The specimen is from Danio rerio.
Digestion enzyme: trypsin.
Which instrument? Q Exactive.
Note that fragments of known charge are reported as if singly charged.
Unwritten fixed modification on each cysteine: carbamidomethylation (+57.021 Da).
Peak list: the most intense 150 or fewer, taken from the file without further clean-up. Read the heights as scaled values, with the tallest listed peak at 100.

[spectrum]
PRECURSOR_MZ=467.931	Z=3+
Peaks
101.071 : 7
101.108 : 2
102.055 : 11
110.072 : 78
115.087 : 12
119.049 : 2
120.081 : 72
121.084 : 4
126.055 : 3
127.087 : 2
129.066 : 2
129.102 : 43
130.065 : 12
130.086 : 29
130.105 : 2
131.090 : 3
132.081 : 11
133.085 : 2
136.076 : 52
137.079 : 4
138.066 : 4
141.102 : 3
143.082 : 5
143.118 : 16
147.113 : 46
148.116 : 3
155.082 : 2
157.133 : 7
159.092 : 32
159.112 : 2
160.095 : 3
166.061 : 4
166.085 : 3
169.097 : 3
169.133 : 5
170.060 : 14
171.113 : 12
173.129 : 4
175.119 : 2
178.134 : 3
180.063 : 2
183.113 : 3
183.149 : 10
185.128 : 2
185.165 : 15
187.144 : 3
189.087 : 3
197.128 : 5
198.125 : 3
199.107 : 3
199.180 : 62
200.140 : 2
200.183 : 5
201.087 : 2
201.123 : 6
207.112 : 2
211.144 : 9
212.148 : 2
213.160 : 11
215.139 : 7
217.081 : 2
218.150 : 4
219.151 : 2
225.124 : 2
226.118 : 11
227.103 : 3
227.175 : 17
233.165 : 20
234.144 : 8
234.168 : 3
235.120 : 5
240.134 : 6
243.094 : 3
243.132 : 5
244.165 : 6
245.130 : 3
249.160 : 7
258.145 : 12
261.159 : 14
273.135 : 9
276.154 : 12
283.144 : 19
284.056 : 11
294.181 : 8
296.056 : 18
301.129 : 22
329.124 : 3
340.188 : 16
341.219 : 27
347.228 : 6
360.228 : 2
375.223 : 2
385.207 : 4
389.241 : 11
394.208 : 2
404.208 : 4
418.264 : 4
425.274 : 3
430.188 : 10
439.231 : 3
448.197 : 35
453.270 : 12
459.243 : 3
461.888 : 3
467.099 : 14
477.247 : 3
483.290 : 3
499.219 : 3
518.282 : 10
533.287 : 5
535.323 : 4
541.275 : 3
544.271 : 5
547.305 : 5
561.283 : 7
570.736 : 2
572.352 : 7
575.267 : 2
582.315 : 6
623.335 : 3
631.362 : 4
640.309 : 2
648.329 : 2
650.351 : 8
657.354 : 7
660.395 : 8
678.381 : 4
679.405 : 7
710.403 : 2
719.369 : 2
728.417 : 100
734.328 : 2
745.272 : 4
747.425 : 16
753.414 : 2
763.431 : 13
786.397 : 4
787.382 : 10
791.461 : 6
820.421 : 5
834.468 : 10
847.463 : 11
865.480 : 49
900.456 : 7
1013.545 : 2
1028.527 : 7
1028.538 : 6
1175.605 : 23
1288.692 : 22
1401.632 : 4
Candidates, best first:
- ILFYHPIEIEK (high, 99%)
Modifications: none; Elemental formula: C69H104N14O17; Calculated monoisotopic mass: 1400.7704 Da; Matched intensity: 59%; Cleavages seen: 10 of 10; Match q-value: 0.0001; From protein: Vacuolar fusion protein CCZ1 homolog (ccz1, Q803R2); Taxon: Danio rerio; Residues the ladder does not order: none
Annotation: 101.108 (Imm-K), 102.055 (Imm-E), 110.072 (Imm-H), 120.081 (Imm-F), 121.084 (Imm-F M+1), 129.102 (y1-H2O), 130.086 (y1-NH3), 130.105 (y1-H2O M+1), 131.090 (y1-NH3 M+1), 136.076 (Imm-Y), 137.079 (Imm-Y M+1), 147.113 (y1), 148.116 (y1 M+1), 183.149 (internal PI-CO), 199.180 (a2), 200.183 (a2 M+1), 211.144 (internal PI), 212.148 (internal PI M+1), 215.139 (internal IE-CO), 225.124 (internal IE-H2O), 227.175 (b2), 233.165 (internal LF-CO), 234.168 (internal LF-CO M+1), 235.120 (internal HP), 243.132 (internal IE), 258.145 (y2-H2O), 261.159 (internal LF), 273.135 (internal YH-CO), 276.154 (y2), 301.129 (internal YH), 340.188 (internal PIE), 389.241 (y3), 448.197 (internal FYH), 453.270 (internal PIEI), 477.247 (internal HPIE), 518.282 (y4), 561.283 (internal LFYH), 582.315 (internal PIEIE), 631.362 (y5), 710.403 (y6-H2O), 728.417 (y6), 753.414 (b6-H2O), 847.463 (y7-H2O), 865.480 (y7), 1013.545 (b8), 1028.538 (y8), 1175.605 (y9), 1288.692 (y10)